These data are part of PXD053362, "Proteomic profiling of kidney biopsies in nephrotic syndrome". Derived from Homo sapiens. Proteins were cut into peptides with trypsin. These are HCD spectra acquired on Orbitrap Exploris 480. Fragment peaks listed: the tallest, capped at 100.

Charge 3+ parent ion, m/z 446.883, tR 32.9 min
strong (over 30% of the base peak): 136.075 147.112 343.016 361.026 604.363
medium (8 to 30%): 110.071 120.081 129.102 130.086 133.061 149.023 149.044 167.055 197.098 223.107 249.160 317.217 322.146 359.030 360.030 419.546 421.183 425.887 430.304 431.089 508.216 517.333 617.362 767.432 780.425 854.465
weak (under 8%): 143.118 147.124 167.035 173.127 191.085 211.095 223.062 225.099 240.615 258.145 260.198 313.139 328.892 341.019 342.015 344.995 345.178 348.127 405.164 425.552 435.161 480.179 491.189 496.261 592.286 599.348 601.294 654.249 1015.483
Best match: M(+15.99)AEHSYSSLGLK
Est. probability: 99%
Bonds covered: 9 of 11
Neutral mass: 1337.627 Da
Residues the ladder does not order: M1-E3
Ion assignments: imm H (110.07), y1-H2O (129.10), y1-NH3 (130.09), imm Y (136.08), y1 (147.11), a2 (191.09), int SLG (258.15), y2 (260.20), y3 (317.22), int SSLG (345.18), b3 (348.13), b4-CH4SO (421.18), precursor-CH4SO³⁺ (425.55), precursor-CH4SO³⁺ isotope (425.89), y4 (430.30), y9²⁺ (496.26), b5-CH4SO (508.22), y5 (517.33), y6 (604.36), y7 (767.43), y8 (854.47)